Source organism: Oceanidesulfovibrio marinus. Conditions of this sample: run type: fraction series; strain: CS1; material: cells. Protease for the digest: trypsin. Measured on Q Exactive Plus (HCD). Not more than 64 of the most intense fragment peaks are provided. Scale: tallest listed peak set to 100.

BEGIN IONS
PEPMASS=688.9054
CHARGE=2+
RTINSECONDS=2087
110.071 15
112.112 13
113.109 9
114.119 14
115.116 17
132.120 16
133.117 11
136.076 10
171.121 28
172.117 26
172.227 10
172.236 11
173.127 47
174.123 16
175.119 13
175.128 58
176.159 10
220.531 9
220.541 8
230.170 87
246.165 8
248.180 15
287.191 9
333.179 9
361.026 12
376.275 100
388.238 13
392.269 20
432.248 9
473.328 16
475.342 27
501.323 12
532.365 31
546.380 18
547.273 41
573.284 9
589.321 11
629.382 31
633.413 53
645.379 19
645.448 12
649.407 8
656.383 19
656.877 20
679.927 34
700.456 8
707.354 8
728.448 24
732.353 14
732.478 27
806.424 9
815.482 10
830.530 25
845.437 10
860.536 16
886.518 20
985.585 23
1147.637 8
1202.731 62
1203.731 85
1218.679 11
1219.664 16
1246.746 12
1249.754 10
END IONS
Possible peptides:
1. [TMT6plex]-CVDNAIGVK[TMT6plex] (99%)
Mass error: +4.6 ppm | Backbone bonds with an ion: 7 of 8 | Protein match: Periplasmic [NiFe] hydrogenase large subunit (DQK91_07035, A0A6P1ZIP9) | Position in protein: 82-90 | Species: Oceanidesulfovibrio marinus | Observed mass: 1375.796 Da | Order not fixed by the main ion series: N4-A5
Peak annotations:
230.170	cleaved tag
333.179	b1
376.275	y1
432.248	b2
475.342	y2
532.365	y3
547.273	b3
645.448	y4
732.353	b5
830.530	y6
845.437	b6